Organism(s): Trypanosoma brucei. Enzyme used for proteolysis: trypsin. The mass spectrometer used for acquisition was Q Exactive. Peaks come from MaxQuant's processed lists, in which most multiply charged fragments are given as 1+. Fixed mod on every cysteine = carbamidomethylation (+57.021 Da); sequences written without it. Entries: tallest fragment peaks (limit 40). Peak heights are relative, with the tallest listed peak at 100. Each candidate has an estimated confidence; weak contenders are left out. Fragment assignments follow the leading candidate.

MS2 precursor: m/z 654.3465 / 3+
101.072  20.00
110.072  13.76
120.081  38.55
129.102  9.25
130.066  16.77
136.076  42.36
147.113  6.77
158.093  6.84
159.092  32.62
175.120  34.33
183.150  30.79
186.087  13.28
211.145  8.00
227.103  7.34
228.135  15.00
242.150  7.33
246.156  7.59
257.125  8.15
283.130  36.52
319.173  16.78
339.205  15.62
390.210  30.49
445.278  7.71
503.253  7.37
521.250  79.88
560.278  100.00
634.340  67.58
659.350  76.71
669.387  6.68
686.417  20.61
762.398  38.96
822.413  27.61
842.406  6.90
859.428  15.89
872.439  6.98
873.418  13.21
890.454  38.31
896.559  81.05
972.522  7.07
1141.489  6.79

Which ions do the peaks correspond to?
ion	m/z
y1 +R	175.120
y3 +SG	319.173
y4 +A	390.210
y5 +M	521.250
y6 +L	634.340
y7 +Q	762.398
y8 +Q	890.454
b3 +AGL	242.150
b6 +FGN	560.278
b9 +DIA	859.428
b10 +L	972.522
y1-NH3	158.093
y8-H2O	872.439
y8-NH3	873.418
b9-NH3	842.406
a2	101.072
internal VQ	228.135
internal QQ	257.125
immonium F	120.081

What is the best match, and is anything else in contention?
1. AGLFGNDIALVQQLMASGR (99%)

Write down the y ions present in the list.
y1, y3, y4, y5, y6, y7 and y8.

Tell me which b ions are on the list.
b3, b6, b9 and b10.

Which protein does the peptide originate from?
Cytosolic leucyl aminopeptidase, putative (Tb08.28F14.550, Q57W67), residues 440 to 458.